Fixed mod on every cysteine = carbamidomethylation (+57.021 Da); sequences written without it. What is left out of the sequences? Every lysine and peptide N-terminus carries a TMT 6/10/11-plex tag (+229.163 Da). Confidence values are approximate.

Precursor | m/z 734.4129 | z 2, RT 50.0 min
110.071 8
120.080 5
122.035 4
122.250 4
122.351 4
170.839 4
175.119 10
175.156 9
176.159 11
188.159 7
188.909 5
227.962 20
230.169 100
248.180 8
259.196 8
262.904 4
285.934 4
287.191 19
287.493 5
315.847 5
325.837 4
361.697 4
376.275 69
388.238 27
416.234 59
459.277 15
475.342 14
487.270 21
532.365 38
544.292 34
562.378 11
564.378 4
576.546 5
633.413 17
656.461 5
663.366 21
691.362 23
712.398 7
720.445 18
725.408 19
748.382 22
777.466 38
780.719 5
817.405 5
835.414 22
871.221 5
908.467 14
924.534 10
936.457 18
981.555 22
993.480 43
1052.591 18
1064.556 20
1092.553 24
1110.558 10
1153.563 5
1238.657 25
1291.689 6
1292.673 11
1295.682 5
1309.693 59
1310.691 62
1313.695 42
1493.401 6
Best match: GEAGFGSTGVK
How sure: 0.99
Other candidates: none
Modified residues: only the fixed ones; Molecular formula: C59[13C]8H108N14[15N]2O20; Calculated mass: 1466.8135 Da; Mass error: -1.5 ppm; Bond coverage: 10 of 10; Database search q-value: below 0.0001; Organism: Drosophila melanogaster; Neutral mass: 1466.811 Da
Fragment assignments:
376.275,y1
475.342,y2
532.365,y3
633.413,y4
720.445,y5
777.466,y6
924.534,y7
981.555,y8
1052.591,y9
287.191,b1
416.234,b2
487.270,b3
544.292,b4
691.362,b5
748.382,b6
835.414,b7
936.457,b8
993.480,b9
1092.553,b10
817.405,b7-H2O
259.196,a1
388.238,a2
459.277,a3
663.366,a5
908.467,a8
1064.556,a10
725.408,prec-H2O^2
120.080,Imm-F
230.169,cleaved tag

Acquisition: The sample material stems from Drosophila melanogaster. Sample conditions: material: embryos; time: 18-24 h after egg laying; extract: anti-HA immunoprecipitation; mixed conditions: BRWD3-HA IP and Oregon-R control IP, 3 replicates each. Peptides were produced with trypsin as the protease. These are HCD spectra acquired on Orbitrap Fusion.